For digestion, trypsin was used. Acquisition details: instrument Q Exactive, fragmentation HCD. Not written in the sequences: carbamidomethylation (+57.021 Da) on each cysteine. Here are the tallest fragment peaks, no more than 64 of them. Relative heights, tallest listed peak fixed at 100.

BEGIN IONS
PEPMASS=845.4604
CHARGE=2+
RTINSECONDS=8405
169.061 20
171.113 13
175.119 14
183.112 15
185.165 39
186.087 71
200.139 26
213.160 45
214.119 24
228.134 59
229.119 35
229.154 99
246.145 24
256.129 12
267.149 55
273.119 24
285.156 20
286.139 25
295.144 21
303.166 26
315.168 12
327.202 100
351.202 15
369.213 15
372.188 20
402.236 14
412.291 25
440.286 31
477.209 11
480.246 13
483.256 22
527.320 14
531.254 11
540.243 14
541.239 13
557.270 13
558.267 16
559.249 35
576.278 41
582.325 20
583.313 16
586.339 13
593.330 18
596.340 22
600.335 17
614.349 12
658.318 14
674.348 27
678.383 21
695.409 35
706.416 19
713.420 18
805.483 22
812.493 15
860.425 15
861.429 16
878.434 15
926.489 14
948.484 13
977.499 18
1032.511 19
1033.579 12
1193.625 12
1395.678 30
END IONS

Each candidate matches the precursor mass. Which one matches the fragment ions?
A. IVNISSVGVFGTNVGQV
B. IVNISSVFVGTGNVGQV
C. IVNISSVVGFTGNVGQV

C, which is IVNISSVVGFTGNVGQV. Ion types: b and y; matched: 11 for A, 11 for B and 13 for C.

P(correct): 99%
Ion assignments:
* 185.17 = a2+
* 213.16 = b2+
* 228.13 = y2-H2O+
* 229.12 = y2-NH3+
* 246.15 = y2+
* 273.12 = internal TGN
* 285.16 = y3-H2O+
* 286.14 = y3-NH3+
* 303.17 = y3+
* 315.17 = internal NIS
* 327.20 = b3+
* 372.19 = internal TGNV
* 402.24 = y4+
* 412.29 = a4+
* 440.29 = b4+
* 527.32 = b5+
* 596.34 = b6-H2O+
* 614.35 = b6+
* 674.35 = y7+
* 695.41 = b7-H2O+
* 713.42 = b7+
* 812.49 = b8+
* 860.43 = y9-H2O+
* 861.43 = y9-H2O+ iso1
* 878.43 = y9+
* 977.50 = y10+